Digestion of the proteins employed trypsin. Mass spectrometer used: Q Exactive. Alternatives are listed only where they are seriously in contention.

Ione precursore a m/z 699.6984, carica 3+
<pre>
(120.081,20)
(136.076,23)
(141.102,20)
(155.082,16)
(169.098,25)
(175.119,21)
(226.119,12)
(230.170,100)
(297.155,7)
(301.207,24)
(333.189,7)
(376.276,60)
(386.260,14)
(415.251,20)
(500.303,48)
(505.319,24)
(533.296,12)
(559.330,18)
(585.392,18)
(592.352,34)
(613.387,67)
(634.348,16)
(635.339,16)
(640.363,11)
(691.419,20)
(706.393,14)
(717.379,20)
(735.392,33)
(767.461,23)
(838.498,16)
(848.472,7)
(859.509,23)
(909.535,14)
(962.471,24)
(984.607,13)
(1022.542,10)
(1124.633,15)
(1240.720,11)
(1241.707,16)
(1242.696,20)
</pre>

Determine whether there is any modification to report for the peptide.
Yes, this peptide has a TMT 6/10/11-plex tag on the N-terminus and carbamidomethylation on C13.

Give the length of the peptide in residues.
The peptide is 18 residues long.

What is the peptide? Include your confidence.
(+229.16)-AMTTTLSSLGAEC(+57.02)VIASR
Confidence in the match: 0.99

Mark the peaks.
y1 175.119, intact tag 230.170, b1 301.207, y3 333.189, b3 533.296, b4 634.348, b5-H2O 717.379, b5 735.392, b6 848.472, y9 962.471, b8 1022.542
Further peaks fit a co-eluting peptide: (+229.16)-GVNLPGAAVDLPAVSEK(+229.16), 3+, precursor 699.07. Ions: y1 376.276, b2 386.260, b3 500.303, y2 505.319, y3 592.352, b4 613.387, y4 691.419, b6 767.461, b7 838.498, y6 859.509, b8 909.535